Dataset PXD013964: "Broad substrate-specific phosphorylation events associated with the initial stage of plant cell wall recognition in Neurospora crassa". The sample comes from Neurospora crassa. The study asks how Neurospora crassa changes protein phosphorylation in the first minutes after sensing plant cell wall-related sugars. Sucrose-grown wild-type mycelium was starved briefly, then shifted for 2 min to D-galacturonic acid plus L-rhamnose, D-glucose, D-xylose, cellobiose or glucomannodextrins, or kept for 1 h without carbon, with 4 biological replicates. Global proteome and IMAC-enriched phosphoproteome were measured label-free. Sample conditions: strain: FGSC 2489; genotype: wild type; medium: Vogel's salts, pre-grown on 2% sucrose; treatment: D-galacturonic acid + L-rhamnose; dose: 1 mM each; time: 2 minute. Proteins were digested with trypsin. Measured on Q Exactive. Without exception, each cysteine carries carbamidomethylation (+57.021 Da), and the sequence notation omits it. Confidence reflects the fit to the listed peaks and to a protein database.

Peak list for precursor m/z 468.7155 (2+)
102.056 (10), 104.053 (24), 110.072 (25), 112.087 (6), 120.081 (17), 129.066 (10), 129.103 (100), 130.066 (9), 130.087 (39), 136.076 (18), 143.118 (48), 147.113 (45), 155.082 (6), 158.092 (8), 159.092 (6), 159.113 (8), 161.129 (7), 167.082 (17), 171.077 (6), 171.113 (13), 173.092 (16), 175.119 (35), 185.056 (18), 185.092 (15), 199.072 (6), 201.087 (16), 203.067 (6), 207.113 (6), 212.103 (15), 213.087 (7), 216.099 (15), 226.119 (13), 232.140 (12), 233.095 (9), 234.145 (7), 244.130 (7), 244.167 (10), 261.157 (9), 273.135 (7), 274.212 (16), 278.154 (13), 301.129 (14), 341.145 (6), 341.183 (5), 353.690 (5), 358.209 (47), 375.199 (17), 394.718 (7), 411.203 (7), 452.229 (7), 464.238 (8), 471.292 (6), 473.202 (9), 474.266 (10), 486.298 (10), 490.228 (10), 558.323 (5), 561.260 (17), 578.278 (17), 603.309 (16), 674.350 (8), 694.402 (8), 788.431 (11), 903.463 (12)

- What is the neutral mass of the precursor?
  935.416 Da [(m/z − 1.00728) × 2].

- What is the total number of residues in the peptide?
  7 amino acid residues.

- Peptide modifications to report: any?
  No modification to report.

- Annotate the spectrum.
  104.053 Imm-M; 129.103 y1-H2O; 130.087 y1-NH3; 147.113 y1; 159.092 Imm-W; 203.067 a2; 278.154 y2; 341.145 b3-H2O; 353.690 y5(2+); 411.203 y6(2+); 464.238 y3; 473.202 b4; 578.278 y4

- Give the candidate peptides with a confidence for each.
  DDKNWMK
How sure: 99%

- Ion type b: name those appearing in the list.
  b4.